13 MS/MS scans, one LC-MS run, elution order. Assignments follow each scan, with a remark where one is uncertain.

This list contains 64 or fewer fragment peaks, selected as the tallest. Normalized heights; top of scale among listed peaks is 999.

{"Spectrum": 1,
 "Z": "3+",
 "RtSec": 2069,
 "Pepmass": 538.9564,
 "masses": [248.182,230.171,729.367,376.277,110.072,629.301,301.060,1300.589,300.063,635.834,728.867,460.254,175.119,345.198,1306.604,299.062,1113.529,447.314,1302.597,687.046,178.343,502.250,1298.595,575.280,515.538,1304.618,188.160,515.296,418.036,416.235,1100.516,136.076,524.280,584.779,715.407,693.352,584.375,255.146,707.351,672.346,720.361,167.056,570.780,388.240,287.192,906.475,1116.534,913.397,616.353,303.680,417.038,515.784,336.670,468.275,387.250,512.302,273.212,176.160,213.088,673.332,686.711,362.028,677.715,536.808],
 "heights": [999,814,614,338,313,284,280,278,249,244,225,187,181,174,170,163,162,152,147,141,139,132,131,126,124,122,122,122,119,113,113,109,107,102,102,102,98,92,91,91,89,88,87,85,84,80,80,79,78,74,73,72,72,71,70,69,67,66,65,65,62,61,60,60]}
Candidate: (tmt)-DAVTYTEHAK(tmt), carrying a sodium ion in place of a proton (+21.982 Da) at an undetermined site
How sure: fairly high, 90%
Explained peaks: 110.072 [Imm-H], 136.076 [Imm-Y], 230.171 [whole tag], 345.198 [b1+], 376.277 [y1+], 388.240 [a2+], 416.235 [b2+], 447.314 [y2+], 584.375 [y3+], 584.779 [b8++], 616.353 [b4+], 635.834 [y9++]

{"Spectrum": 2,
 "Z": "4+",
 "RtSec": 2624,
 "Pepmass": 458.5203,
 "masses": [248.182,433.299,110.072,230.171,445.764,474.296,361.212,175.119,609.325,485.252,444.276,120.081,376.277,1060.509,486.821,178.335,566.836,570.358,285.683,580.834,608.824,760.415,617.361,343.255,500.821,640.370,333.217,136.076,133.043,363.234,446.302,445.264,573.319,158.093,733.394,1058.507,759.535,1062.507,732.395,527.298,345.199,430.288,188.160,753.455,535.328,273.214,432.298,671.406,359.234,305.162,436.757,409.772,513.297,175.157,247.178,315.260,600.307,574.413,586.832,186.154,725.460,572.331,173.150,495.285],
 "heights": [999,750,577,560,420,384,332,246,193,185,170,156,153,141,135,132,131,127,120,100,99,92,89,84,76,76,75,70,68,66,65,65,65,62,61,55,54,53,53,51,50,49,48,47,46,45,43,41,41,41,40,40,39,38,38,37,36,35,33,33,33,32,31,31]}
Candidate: unassigned

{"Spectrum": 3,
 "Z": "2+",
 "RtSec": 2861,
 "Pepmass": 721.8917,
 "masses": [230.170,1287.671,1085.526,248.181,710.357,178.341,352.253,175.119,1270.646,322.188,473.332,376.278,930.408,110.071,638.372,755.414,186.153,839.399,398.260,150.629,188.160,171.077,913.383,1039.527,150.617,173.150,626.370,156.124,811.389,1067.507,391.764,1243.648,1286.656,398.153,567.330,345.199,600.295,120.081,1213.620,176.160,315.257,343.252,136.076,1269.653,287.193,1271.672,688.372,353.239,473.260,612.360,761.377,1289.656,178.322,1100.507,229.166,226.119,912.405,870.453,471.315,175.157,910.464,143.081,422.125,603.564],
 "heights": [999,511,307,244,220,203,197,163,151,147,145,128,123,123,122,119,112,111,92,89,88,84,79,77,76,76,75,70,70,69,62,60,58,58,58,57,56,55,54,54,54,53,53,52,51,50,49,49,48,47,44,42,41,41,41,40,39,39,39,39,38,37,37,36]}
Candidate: (tmt)-LTEDEVEK(tmt) and a sodium ion in place of a proton (+21.982 Da), position not fixed by the fragments
How sure: low, 40%
Could also be: anything else, low, 60%
Explained peaks: 230.170 [whole tag], 315.257 [a1+], 343.252 [b1+], 376.278 [y1+], 688.372 [b4+], 755.414 [y4+], 839.399 [b5+], 870.453 [y5+], 1067.507 [b7+], 1100.507 [y7+]

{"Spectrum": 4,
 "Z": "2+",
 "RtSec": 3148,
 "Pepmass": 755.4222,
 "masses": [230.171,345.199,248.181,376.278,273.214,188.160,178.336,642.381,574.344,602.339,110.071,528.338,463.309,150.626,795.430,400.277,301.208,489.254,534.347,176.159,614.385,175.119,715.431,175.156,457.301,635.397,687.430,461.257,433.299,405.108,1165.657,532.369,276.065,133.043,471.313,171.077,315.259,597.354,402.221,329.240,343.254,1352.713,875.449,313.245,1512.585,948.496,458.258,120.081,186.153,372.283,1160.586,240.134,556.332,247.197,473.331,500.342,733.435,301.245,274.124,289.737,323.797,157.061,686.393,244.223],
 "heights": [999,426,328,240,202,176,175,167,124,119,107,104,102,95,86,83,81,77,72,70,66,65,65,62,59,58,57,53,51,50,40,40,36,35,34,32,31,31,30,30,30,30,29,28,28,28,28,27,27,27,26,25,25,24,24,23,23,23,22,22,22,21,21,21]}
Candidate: (tmt)-N(deam)GSLIC(cam)TASK(tmt)
How sure: high, 99%
Explained peaks: 133.043 [Imm-C(cam)], 230.171 [whole tag], 345.199 [b1+], 376.278 [y1+], 402.221 [b2+], 461.257 [a3+], 463.309 [y2+], 489.254 [b3+], 534.347 [y3+], 574.344 [a4+], 602.339 [b4+], 635.397 [y4+], 687.430 [a5+], 715.431 [b5+], 795.430 [y5+], 875.449 [b6+], 1165.657 [y9+]

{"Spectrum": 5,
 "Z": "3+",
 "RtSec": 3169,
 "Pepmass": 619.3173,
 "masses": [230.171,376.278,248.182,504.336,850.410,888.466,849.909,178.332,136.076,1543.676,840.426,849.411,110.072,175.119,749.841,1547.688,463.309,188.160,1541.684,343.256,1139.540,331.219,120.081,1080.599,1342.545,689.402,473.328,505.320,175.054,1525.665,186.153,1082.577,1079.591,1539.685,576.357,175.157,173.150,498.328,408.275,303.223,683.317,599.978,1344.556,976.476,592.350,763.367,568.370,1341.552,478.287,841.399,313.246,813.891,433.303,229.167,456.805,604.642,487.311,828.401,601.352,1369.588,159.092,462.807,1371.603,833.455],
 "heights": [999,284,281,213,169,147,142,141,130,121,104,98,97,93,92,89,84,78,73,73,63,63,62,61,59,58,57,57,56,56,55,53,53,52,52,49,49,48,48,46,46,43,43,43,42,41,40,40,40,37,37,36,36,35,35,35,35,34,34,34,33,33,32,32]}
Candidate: not identified

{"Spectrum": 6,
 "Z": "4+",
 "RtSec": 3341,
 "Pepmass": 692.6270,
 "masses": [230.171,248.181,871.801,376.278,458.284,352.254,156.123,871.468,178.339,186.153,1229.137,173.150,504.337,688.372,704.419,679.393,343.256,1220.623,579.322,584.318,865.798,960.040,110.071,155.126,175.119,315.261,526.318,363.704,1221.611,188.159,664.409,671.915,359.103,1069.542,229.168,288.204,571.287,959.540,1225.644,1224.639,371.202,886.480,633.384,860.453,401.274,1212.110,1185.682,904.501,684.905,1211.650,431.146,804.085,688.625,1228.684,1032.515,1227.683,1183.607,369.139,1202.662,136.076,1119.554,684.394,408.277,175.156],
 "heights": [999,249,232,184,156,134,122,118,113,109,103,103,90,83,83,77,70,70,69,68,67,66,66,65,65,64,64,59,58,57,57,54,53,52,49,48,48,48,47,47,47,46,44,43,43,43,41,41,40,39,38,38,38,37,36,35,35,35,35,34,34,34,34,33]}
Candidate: no confident match

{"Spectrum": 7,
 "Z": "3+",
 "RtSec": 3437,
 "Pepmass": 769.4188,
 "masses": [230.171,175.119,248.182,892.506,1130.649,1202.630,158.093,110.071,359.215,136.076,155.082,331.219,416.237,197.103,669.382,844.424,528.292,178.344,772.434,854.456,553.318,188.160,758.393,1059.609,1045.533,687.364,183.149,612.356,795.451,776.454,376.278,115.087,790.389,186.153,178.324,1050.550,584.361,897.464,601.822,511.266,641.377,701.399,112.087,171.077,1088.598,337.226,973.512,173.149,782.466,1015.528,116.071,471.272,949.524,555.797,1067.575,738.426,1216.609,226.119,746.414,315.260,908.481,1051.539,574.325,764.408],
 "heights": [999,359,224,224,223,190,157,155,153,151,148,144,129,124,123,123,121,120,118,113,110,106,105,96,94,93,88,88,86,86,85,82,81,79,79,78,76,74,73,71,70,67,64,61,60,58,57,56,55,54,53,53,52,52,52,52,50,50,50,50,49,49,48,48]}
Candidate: (tmt)-GEPIRQGHFIVWEGAPGAR
How sure: medium, 75%
Could also be: anything else, very low, 25%
Explained peaks: 110.071 [Imm-H], 112.087 [Imm-R-NH3], 158.093 [y1-NH3+], 175.119 [y1+], 226.119 [internal GAP], 230.171 [whole tag], 416.237 [b2+], 471.272 [y5+], 511.266 [y6-NH3+], 528.292 [y6+], 601.822 [y11++], 782.466 [b5+], 892.506 [b6-H2O+], 897.464 [y16++], 949.524 [b7-H2O+], 1202.630 [y11+]

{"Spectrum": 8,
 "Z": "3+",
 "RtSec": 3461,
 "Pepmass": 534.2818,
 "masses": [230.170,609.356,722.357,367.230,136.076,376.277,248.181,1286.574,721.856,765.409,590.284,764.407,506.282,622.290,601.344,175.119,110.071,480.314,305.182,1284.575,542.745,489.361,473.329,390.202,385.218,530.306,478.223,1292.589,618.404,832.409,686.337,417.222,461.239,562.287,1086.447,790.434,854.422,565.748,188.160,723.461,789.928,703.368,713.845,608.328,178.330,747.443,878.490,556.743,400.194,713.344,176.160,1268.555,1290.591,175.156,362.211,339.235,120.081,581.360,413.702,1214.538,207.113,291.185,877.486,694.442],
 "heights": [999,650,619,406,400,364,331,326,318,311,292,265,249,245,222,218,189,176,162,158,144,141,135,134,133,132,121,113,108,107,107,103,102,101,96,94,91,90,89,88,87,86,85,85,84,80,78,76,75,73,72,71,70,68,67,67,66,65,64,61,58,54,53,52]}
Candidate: (tmt)-C(cam)AELEEELK(tmt) + a sodium ion in place of a proton (+21.982 Da) (site open)
How sure: fairly high, 90%
Explained peaks: 230.170 [whole tag], 362.211 [a1+], 376.277 [y1+], 385.218 [y4++], 390.202 [b1+], 461.239 [b2+], 489.361 [y2+], 506.282 [y6++], 562.287 [a3+], 590.284 [b3+], 618.404 [y3+], 703.368 [b4+], 832.409 [b5+]

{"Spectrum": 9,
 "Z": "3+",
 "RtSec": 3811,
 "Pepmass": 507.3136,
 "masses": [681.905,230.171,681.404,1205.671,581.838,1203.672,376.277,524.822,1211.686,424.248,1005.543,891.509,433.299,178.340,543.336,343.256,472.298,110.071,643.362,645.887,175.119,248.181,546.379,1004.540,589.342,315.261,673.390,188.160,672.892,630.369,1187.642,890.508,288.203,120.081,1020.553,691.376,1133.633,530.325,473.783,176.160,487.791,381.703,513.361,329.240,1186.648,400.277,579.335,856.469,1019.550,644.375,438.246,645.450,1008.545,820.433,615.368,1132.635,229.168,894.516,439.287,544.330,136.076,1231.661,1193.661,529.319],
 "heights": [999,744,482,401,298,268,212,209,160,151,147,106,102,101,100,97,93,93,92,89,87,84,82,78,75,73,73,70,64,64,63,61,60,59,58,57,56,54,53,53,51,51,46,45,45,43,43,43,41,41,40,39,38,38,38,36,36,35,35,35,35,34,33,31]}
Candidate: unknown

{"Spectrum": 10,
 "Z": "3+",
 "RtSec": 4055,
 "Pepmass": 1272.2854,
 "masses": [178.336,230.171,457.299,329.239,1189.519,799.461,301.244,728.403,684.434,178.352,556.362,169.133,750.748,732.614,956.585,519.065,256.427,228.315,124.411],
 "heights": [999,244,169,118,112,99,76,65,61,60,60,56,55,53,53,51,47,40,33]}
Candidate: (tmt)-VQVQDNEGC(cam)PVEALVK(tmt)DNGN(deam)GTYSC(cam)SYVPR
How sure: low, 40%
Could also be: (tmt)-VQVQDNEGC(cam)PVEALVK(tmt)DN(deam)GNGTYSC(cam)SYVPR, very low, 15%; anything else, low, 45%
Explained peaks for the first candidate: 230.171 [whole tag], 301.244 [a1+], 329.239 [b1+], 457.299 [b2+], 556.362 [b3+], 684.434 [b4+], 799.461 [b5+], 1189.519 [y10+]

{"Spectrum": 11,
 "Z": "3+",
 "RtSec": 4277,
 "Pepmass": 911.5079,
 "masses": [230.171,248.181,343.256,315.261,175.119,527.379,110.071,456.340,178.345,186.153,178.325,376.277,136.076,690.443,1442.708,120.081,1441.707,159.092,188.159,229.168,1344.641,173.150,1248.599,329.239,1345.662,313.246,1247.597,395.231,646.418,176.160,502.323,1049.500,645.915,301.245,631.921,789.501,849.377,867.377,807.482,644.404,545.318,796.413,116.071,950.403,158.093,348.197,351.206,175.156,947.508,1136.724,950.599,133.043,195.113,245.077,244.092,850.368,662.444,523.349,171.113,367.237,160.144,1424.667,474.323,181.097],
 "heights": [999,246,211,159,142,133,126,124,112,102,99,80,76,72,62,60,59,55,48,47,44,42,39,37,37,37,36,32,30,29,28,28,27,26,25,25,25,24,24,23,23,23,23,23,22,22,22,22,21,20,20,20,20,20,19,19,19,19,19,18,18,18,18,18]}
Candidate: (tmt)-IIAYVSGK(tmt)PPPTVTWNMNER as its M+1 isotope
How sure: high, 99%
Explained peaks: 136.076 [Imm-Y], 158.093 [y1-NH3+], 159.092 [Imm-W], 175.119 [y1+], 230.171 [whole tag], 315.261 [a1+], 343.256 [b1+], 395.231 [internal PPTV], 456.340 [b2+], 502.323 [internal SGK(tmt)], 527.379 [b3+], 645.915 [b8++], 646.418 [b8++ isotope], 662.444 [a4+], 690.443 [b4+], 789.501 [b5+], 849.377 [y6+], 950.403 [y7+], 1049.500 [y8+], 1247.597 [y10+], 1248.599 [y10+ isotope], 1344.641 [y11+], 1424.667 [y12-NH3+], 1441.707 [y12+], 1442.708 [y12+ isotope]

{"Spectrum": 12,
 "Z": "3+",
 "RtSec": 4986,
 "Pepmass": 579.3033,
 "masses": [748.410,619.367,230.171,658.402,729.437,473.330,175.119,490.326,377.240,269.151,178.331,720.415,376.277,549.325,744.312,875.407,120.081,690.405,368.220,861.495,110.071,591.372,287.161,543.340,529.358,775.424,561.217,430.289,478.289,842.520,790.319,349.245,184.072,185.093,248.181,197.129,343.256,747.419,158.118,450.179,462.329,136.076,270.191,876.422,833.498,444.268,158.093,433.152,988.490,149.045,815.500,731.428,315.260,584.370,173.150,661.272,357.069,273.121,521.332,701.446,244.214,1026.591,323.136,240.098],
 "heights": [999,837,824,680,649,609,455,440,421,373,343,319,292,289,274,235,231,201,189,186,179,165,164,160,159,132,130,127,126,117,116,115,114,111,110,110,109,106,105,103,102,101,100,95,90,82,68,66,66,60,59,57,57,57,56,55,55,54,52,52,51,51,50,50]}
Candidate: (tmt)-FLEELLTT(-h2o)QC(cam)DR
How sure: medium, 75%
Could also be: (tmt)-FLEELLT(-h2o)TQC(cam)DR, very low, 15%
Positional isomers that this scan does not fully resolve.
Explained peaks for the first candidate: 120.081 [Imm-F], 158.093 [y1-NH3+], 175.119 [y1+], 230.171 [whole tag], 273.121 [y2-NH3+], 349.245 [a1+], 377.240 [b1+], 433.152 [y3-NH3+], 450.179 [y3+], 462.329 [a2+], 490.326 [b2+], 591.372 [a3+], 619.367 [b3+], 661.272 [y5+], 720.415 [a4+], 744.312 [y6-H2O+], 748.410 [b4+], 833.498 [a5+], 861.495 [b5+], 875.407 [y7+], 988.490 [y8+]

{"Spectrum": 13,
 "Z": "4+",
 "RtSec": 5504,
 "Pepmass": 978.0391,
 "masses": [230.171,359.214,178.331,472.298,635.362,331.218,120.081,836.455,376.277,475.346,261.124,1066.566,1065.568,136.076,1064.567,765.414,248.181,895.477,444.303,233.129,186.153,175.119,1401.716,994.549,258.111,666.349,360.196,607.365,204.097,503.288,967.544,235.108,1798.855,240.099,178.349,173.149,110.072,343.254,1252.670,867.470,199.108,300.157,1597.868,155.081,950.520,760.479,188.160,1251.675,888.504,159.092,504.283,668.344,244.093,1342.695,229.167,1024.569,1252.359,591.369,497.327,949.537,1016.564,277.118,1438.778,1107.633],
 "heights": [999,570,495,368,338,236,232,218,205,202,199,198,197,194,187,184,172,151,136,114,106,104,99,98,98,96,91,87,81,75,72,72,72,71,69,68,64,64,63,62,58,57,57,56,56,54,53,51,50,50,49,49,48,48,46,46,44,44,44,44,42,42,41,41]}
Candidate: (tmt)-EIYPYVIQELRPTLNELGISTPEELGLDK(tmt)V plus a sodium ion in place of a proton (+21.982 Da), site not determined
How sure: low, 40%
Could also be: anything else, low, 60%
Explained peaks: 136.076 [Imm-Y], 230.171 [whole tag], 300.157 [internal ELG], 331.218 [a1+], 359.214 [b1+], 360.196 [internal PYV], 444.303 [a2+], 472.298 [b2+], 475.346 [y2+], 504.283 [y7-NH3++], 607.365 [a3+], 635.362 [b3+], 760.479 [y5+], 895.477 [b5+], 994.549 [b6+], 1107.633 [b7+]

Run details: The sample originates from Homo sapiens. The sample: material: lower extremity artery. Enzyme: trypsin. The mass spectrometer used was TripleTOF 5600, with HCD as the fragmentation method.